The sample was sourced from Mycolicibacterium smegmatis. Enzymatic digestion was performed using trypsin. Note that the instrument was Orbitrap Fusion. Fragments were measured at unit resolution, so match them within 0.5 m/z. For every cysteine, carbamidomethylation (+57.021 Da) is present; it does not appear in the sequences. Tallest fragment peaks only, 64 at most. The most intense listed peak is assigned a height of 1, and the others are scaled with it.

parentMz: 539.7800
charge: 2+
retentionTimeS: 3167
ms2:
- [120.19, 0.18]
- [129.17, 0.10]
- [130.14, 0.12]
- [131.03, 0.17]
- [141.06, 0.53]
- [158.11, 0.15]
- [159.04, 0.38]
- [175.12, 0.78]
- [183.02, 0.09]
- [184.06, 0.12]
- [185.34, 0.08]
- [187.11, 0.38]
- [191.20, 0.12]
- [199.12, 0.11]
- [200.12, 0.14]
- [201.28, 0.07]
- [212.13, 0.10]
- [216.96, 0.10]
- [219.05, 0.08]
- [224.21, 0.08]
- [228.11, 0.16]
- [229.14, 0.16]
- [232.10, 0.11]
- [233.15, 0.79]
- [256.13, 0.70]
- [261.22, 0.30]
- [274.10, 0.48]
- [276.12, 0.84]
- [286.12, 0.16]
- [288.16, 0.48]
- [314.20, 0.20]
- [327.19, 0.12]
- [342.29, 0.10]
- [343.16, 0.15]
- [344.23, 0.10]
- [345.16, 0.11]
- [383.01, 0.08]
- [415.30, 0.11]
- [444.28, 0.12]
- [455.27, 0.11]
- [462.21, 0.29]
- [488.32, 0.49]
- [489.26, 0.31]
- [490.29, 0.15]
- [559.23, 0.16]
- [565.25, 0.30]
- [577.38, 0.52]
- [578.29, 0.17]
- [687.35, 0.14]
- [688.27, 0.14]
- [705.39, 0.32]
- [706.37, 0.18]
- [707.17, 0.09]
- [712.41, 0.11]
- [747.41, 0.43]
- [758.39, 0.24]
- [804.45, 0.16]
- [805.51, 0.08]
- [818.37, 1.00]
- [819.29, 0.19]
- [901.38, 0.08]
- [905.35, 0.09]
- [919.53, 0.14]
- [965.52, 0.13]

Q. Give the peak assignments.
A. {"120.19": "imm. F", "158.11": "y1-17", "175.12": "y1", "233.15": "a2", "261.22": "b2", "276.12": "y2", "314.20": "b3-18", "462.21": "y4", "559.23": "y5-18", "577.38": "y5", "578.29": "y5 isotope", "747.41": "y7", "818.37": "y8", "819.29": "y8 isotope", "965.52": "y9"}

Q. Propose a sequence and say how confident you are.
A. LFAGLDADTR
Probability correct: 99%
Competing matches: nothing close

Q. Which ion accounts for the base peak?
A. m/z 818.37, ion y8, the last 8 residues (AGLDADTR), charge 1+.

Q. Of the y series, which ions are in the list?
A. y1, y2, y4, y5, y7, y8 and y9.

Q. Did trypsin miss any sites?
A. None were missed.